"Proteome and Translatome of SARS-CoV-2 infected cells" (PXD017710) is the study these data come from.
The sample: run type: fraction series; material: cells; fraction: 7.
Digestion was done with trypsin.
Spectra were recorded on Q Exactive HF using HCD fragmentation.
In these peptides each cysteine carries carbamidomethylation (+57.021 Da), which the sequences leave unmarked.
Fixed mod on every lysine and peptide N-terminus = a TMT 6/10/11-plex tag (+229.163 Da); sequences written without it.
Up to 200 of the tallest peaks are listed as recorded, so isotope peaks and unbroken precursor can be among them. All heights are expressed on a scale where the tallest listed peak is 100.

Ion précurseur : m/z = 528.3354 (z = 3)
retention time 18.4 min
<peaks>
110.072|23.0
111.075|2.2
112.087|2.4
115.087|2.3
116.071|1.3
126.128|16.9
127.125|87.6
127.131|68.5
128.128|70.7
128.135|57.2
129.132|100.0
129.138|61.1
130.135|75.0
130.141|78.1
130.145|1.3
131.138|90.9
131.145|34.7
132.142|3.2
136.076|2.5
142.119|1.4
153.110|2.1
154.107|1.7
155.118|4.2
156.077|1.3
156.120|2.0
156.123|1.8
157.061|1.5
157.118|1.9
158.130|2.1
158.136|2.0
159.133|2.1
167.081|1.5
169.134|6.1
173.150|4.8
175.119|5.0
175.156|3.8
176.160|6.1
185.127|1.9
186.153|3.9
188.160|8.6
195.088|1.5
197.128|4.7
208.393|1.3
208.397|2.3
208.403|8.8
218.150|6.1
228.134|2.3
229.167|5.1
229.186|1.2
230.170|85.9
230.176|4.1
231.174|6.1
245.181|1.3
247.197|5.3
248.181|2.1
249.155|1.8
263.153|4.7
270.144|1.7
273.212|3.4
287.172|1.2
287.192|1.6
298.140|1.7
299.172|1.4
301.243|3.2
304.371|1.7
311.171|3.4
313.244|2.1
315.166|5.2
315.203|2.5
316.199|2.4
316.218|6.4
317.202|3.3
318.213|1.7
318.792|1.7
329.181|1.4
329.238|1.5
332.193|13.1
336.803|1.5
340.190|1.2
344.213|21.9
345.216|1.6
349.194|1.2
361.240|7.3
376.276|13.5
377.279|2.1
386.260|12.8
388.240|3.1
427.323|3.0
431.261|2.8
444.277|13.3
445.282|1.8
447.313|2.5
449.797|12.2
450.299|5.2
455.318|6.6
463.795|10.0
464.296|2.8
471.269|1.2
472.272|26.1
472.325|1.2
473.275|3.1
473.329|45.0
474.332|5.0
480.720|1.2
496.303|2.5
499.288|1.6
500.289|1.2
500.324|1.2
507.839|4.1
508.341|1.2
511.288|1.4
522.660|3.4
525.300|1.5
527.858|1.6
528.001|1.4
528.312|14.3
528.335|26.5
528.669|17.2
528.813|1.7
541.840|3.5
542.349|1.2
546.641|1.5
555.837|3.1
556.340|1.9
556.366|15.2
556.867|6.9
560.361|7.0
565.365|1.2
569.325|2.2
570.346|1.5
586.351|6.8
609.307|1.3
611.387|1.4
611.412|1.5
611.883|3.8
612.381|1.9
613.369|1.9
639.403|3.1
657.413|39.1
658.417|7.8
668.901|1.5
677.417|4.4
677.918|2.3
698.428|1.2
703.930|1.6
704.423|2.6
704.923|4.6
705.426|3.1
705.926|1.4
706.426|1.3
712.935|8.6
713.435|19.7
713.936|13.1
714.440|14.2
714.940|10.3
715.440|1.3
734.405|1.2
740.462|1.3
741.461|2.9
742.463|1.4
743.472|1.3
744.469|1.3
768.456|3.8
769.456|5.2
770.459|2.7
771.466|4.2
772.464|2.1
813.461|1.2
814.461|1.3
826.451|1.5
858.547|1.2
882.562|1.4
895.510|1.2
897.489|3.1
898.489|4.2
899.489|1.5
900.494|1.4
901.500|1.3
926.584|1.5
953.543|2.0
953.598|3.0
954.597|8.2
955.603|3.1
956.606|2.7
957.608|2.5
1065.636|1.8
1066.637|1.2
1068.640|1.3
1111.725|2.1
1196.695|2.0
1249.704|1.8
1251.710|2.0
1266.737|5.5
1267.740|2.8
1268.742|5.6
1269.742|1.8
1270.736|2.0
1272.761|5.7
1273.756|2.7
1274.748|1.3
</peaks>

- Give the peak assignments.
  y1 = 376.276; y2 = 473.329; y3 = 560.361; y4 = 657.413; y5++ = 507.839; y6 = 1111.725; y6++ = 556.366; b1 = 344.213; b2 = 472.272; b3 = 569.325; b4 = 926.584; b4++ = 463.795; b6++ = 555.837; y2-H2O = 455.318; y3-H2O = 542.349; y4-H2O = 639.403; y7-H2O++ = 611.387; y7-NH3++ = 611.883; a1 = 316.218; a2 = 444.277; precursor-NH3+++ = 522.660; precursor+++ = 528.335; intact tag = 230.170; reporter = 126.128; reporter = 127.125; reporter = 127.131; reporter = 128.128; reporter = 128.135; reporter = 129.132; reporter = 129.138; reporter = 130.135; reporter = 130.141; reporter = 130.145; reporter = 131.138; reporter = 131.145; reporter isotope = 132.142; intact tag isotope = 231.174; b1 isotope = 345.216; y1 isotope = 377.279; a2 isotope = 445.282; b4++ isotope = 464.296; b2 isotope = 473.275; y2 isotope = 474.332; y5++ isotope = 508.341; precursor+++ isotope = 528.669; b6++ isotope = 556.340; y6++ isotope = 556.867; y7-NH3++ isotope = 612.381; y4 isotope = 658.417

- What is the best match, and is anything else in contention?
  NQPKPSPK, 99%

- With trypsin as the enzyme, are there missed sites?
  Zero missed sites.